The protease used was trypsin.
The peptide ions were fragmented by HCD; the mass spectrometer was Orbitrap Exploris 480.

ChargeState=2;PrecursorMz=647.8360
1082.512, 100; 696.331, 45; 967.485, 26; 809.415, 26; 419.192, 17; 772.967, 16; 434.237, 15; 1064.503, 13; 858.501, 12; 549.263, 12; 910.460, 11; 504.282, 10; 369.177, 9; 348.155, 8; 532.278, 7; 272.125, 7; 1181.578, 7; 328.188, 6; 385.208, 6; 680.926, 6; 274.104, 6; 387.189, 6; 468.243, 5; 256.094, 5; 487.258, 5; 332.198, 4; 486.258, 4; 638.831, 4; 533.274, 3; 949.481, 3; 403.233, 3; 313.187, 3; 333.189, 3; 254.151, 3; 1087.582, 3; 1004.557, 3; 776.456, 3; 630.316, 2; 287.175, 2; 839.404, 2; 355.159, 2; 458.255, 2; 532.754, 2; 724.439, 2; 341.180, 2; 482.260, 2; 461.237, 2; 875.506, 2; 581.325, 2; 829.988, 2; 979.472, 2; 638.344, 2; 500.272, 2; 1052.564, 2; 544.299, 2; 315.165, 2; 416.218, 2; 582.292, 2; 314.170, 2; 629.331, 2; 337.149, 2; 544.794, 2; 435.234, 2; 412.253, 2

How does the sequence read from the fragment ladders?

The neutral mass is 1293.657 Da for the 2+ precursor at m/z 647.8360.

y ladder from the C-terminus, baseline water + proton = 19.018:
y ion 333.189: +314.171 = possibly K + W
y ion 434.237: +101.048 = T
y ion 549.263: +115.026 = D
y ion 696.331: +147.068 = F
y ion 809.415: +113.084 = L/I
y ion 910.460: +101.045 = T
y ion 967.485: +57.025 = G
y ion 1082.512: +115.027 = D
y ion 1181.578: +99.066 = V
What remains between the final y ion and the whole peptide (MH+)? 113.09 = L/I

The b ladder begins at 1.007 (a proton) and is read from the N-terminus:
b ion 328.188: +327.181 = a gap (residues unknown)
b ion 385.208: +57.020 = G
b ion 486.258: +101.050 = T

Result: LVDGTLFDT[gap 314.171], incomplete where a mass is shown. Any L could be I.

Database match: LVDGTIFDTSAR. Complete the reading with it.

- SAR: calculated 314.170, observed 314.171
Whole peptide: calculated 1293.656 Da, measured 1293.657.

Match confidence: 99%
Assigned peaks:
m/z 256.094: int(DGT-H2O)
m/z 272.125: int(VDG)
m/z 274.104: int(DGT)
m/z 328.188: b_3+
m/z 333.189: y_3+
m/z 385.208: b_4+
m/z 387.189: int(DGTI)
m/z 434.237: y_4+
m/z 468.243: b_5-H2O+
m/z 486.258: b_5+
m/z 532.754: y_10-H2O++
m/z 549.263: y_5+
m/z 581.325: b_6-H2O+
m/z 582.292: y_11-H2O++
m/z 638.831: p-H2O++
m/z 696.331: y_6+
m/z 809.415: y_7+
m/z 910.460: y_8+
m/z 949.481: y_9-H2O+
m/z 967.485: y_9+
m/z 1064.503: y_10-H2O+
m/z 1082.512: y_10+
m/z 1181.578: y_11+